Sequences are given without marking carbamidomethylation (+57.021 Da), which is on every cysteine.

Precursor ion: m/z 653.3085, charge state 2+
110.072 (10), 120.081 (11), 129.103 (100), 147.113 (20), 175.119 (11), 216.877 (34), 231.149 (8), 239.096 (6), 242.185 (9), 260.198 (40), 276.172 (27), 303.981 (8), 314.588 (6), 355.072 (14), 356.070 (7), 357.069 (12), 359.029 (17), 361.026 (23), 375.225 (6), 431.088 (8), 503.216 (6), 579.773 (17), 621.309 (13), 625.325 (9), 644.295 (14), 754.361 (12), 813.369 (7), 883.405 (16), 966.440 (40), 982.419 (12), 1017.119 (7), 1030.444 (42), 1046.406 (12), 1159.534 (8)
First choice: FKM[+15.9949]EESYDLK (confident, 99%)
Modified residues: oxidation on M3
Calculated mass: 1304.5959 Da
Error: +5.0 ppm
Backbone bonds with an ion: 8 of 9
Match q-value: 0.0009
Source protein: Serpin B4 (SERPINB4, P48594)
Protein positions: 287-296
Measured neutral mass: 1304.602 Da
Residues whose order the peaks leave open: S6-Y7
Peak identities:
imm. F 120.081
y1-H2O 129.103
y1 147.113
y2 260.198
b2 276.172
y3 375.225
y9 2+ 579.773
p-CH4SO 2+ 621.309
y5 625.325
p-H2O 2+ 644.295
y6 754.361
y7 883.405
y8-CH4SO 966.440
b8-CH4SO 982.419
y8 1030.444

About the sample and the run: Taxonomy: Homo sapiens. Protein cleavage by trypsin. Instrument: Q Exactive (fragmentation by HCD).